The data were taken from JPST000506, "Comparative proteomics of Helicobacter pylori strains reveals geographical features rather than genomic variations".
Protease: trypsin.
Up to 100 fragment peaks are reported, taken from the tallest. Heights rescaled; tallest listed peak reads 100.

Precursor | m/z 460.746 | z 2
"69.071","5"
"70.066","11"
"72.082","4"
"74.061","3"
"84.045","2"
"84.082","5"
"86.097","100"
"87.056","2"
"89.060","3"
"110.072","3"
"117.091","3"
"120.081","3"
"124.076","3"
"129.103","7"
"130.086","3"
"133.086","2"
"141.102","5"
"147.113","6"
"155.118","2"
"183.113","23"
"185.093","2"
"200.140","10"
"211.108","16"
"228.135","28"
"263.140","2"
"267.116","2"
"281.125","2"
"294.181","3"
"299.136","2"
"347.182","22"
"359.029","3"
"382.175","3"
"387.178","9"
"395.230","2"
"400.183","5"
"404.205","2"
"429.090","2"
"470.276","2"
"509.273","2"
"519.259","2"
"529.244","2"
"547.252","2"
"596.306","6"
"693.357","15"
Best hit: INPSNTFK 0.99
PTMs: none | Theoretical neutral mass: 919.4763 Da | Explained intensity: 77% | Cleavages seen: 7 of 7 | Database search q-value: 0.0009 | Neutral mass: 919.477 Da
Labelled peaks: 147.113 y1 | 294.181 y2 | 395.230 y3 | 509.273 y4 | 596.306 y5 | 693.357 y6 | 347.182 y6++ | 404.205 y7++ | 228.135 b2 | 129.103 y1-H2O | 130.086 y1-NH3 | 211.108 b2-NH3 | 200.140 a2 | 185.093 int(PS) | 281.125 int(NPS-H2O) | 299.136 int(NPS) | 400.183 int(PSNT) | 547.252 int(PSNTF) | 70.066 P immonium | 74.061 T immonium | 84.082 K-NH3 immonium | 86.097 L/I immonium | 87.056 N immonium | 120.081 F immonium